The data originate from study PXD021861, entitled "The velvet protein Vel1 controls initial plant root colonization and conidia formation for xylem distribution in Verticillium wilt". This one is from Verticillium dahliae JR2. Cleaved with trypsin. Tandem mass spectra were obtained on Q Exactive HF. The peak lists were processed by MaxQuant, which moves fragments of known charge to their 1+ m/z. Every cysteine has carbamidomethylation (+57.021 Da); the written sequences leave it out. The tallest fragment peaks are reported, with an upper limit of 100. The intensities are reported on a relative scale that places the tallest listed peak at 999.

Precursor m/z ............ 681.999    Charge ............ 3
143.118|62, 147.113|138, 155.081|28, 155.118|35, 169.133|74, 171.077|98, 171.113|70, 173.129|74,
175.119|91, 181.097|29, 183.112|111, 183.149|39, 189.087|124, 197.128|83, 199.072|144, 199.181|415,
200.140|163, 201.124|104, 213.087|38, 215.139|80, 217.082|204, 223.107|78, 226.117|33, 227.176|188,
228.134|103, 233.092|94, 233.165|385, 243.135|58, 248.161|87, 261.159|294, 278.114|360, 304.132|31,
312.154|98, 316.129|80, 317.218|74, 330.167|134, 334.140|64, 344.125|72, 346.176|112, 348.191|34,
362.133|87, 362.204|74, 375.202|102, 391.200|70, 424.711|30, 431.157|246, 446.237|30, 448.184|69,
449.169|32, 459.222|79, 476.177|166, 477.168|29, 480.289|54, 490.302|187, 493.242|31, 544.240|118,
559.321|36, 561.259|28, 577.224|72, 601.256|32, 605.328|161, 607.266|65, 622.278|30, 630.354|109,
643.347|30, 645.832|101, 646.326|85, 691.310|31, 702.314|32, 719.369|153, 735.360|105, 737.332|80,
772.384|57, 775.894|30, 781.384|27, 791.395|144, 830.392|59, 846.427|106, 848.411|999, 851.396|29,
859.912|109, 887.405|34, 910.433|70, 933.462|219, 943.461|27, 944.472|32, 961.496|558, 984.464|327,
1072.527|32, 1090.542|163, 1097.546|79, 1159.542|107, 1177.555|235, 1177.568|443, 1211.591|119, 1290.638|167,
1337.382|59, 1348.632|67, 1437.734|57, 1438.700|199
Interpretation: ESYNIFLSELGADDKNTK - 99%
Backbone bonds with an ion: 13 of 17
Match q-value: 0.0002
Measured neutral mass: 2042.975 Da
Order not fixed by the main ion series: E1-S2, Y3-I5, A12-D13
Annotation:
147.113  y1
248.161  y2
362.204  y3
490.302  y4
605.328  y5
791.395  y7
848.411  y8
424.711  y8^2+
961.496  y9
1090.542  y10
1177.568  y11
1290.638  y12
645.832  y12^2+
1437.734  y13
719.369  y13^2+
217.082  b2
607.266  b5
830.392  y8-18
944.472  y9-17
1072.527  y10-18
199.072  b2-18
362.133  b3-18
476.177  b4-18
477.168  b4-17
189.087  a2
312.154  int LSE-18
330.167  int LSE
348.191  int FLS
375.202  int NIF
391.200  int YNI
459.222  int DKNT